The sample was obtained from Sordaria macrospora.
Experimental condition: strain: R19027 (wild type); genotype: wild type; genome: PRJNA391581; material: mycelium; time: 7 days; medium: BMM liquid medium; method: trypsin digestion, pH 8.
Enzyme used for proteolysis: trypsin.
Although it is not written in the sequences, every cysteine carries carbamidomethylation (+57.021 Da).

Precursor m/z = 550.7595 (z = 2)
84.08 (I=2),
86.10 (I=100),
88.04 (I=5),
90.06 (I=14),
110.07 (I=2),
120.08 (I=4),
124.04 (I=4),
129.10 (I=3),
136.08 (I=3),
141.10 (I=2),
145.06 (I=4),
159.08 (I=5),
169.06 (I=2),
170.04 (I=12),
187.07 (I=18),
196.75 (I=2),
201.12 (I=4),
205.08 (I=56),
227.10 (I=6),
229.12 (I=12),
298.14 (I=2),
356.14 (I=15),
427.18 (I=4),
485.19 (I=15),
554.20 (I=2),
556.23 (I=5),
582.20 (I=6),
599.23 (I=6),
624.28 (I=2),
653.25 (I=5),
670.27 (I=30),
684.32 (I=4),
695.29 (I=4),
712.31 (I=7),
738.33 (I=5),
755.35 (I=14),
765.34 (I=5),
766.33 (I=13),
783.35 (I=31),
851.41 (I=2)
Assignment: APEEENLIDA - firm, 99%
Formula: C46H73N11O20
Theoretical neutral mass: 1099.5033 Da
Matched intensity: 83%
Backbone bonds with an ion: 7 of 9
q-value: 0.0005
Source protein: Vacuolar proton pump subunit B (SMACR_06242, A0A8S8ZRD6)
Residues: 505-514
Precursor neutral mass: 1099.504 Da
Specificity: one end was not made by the enzyme
Stretches of unproven order: A1-E3
Ions assigned:
- immonium L/I, 86.10
- immonium D, 88.04
- y1, 90.06
- a2, 141.10
- y2-H2O, 187.07
- ID-CO internal, 201.12
- y2, 205.08
- PE internal, 227.10
- ID internal, 229.12
- b3, 298.14
- PEE internal, 356.14
- b4, 427.18
- PEEE internal, 485.19
- b5, 556.23
- PEEEN internal, 599.23
- b6-NH3, 653.25
- b6, 670.27
- a7, 755.35
- b7-H2O, 765.34
- b7-NH3, 766.33
- b7, 783.35